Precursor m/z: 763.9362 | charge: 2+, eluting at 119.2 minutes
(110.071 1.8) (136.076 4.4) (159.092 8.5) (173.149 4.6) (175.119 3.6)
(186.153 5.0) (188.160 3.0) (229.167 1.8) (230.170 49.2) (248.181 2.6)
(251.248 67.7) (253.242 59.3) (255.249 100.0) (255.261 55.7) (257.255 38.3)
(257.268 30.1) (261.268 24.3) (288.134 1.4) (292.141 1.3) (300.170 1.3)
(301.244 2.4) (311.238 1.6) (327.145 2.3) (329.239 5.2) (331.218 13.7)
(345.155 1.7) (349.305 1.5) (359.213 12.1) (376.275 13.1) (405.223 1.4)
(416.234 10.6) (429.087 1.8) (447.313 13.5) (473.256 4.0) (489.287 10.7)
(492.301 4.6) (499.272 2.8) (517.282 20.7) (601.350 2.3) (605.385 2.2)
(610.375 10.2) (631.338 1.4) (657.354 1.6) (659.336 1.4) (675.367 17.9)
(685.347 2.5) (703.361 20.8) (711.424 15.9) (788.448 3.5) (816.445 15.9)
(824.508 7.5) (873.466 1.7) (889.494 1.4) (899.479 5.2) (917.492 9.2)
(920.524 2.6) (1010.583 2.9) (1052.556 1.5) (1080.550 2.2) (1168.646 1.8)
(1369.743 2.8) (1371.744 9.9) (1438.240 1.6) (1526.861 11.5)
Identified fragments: y1 376.275 | y2 447.313 | y3 610.375 | y4 711.424 | y5 824.508 | y6 1010.583 | y8 1168.646 | b1 359.213 | b2 416.234 | b3 517.282 | b4 703.361 | b5 816.445 | b6 917.492 | b7 1080.550 | b3-H2O 499.272 | b4-H2O 685.347 | b6-H2O 899.479 | a1 331.218 | a3 489.287 | a4 675.367 | a5 788.448 | a6 889.494 | a7 1052.556 | precursor 1526.861 | internal GTW-H2O 327.145 | internal GTW 345.155 | imm Y 136.076 | imm W 159.092 | cleaved tag 230.170
Candidate: [TMT6plex]-EGTWLTYAK[TMT6plex], 0.99
Mods: a TMT 6/10/11-plex tag on the N-terminus and a TMT 6/10/11-plex tag on K9; Molecular formula: C66[13C]8H113N13[15N]2O19; Monoisotopic mass: 1525.8546 Da; Error: +2.1 ppm; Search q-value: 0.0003; From protein: Serine protease 59, putative (A0A3Q2FIF7); Residues: 91-99; Order taken from the database: none

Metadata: Organism of origin: Cyprinodon variegatus. Proteins were proteolysed with trypsin. Instrument for these spectra: LTQ Orbitrap Elite.